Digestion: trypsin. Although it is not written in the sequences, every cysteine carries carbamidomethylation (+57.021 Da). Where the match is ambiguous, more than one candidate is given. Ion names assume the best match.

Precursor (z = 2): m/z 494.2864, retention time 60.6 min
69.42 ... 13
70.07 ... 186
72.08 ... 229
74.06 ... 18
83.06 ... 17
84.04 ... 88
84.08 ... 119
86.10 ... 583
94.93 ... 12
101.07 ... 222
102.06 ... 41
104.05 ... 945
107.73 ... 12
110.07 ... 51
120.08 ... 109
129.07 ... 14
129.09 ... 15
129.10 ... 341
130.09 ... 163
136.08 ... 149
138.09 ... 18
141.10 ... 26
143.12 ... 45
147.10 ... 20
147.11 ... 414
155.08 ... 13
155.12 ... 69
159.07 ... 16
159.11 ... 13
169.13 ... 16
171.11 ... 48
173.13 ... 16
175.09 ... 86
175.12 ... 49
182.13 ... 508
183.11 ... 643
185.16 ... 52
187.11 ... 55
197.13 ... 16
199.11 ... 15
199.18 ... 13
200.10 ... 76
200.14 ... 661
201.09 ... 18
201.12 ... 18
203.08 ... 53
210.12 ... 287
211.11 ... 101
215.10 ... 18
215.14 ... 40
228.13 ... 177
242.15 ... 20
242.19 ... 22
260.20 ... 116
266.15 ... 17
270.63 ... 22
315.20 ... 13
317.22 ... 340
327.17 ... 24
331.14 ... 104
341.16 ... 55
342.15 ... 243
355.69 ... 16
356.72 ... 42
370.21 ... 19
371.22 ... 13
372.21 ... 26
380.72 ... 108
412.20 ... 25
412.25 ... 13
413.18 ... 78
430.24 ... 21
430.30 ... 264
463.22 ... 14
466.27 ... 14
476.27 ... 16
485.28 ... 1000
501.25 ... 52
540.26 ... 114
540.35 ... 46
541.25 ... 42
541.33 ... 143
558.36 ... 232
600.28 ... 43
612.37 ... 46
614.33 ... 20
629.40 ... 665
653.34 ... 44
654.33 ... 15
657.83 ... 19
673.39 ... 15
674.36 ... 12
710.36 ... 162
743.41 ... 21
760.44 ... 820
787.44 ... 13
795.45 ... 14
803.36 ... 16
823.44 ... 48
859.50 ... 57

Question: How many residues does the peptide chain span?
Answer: Peptide length = 9 residues.

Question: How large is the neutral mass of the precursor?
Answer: 986.558 Da, where the mass equals 2 times (m/z − 1.00728).

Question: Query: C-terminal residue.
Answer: Lysine, i.e. K.

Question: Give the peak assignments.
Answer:
| m/z | ion |
|---|---|
| 72.08 | V immonium |
| 84.04 | Q-NH3 immonium |
| 84.08 | K-NH3 immonium |
| 86.10 | L/I immonium |
| 101.07 | a1+ |
| 104.05 | M immonium |
| 129.10 | y1-H2O+ |
| 130.09 | y1-NH3+ |
| 143.12 | internal LG-CO |
| 147.11 | y1+ |
| 171.11 | internal LG |
| 175.09 | internal MA-CO |
| 200.10 | internal AQ |
| 200.14 | a2+ |
| 203.08 | internal MA |
| 210.12 | b2-H2O+ |
| 211.11 | b2-NH3+ |
| 228.13 | b2+ |
| 242.15 | internal QL |
| 242.19 | y2-H2O+ |
| 260.20 | y2+ |
| 315.20 | y6++ |
| 317.22 | y3+ |
| 331.14 | internal MAQ |
| 341.16 | b3-H2O+ |
| 342.15 | b3-NH3+ |
| 370.21 | internal AQLG |
| 372.21 | y7-NH3++ |
| 380.72 | y7++ |
| 412.20 | b4-H2O+ |
| 412.25 | internal QLGL |
| 413.18 | b4-NH3+ |
| 430.30 | y4+ |
| 485.28 | p-H2O++ |
| 540.26 | b5-H2O+ |
| 541.33 | y5-NH3+ |
| 558.36 | y5+ |
| 612.37 | y6-NH3+ |
| 629.40 | y6+ |
| 653.34 | b6-H2O+ |
| 654.33 | b6-NH3+ |
| 710.36 | b7-H2O+ |
| 743.41 | y7-NH3+ |
| 760.44 | y7+ |
| 859.50 | y8+ |

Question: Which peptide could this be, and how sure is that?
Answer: QVMAQLGLK
How sure: almost certain, 99%
Runners-up: none close

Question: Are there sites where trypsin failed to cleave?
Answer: The peptide contains none.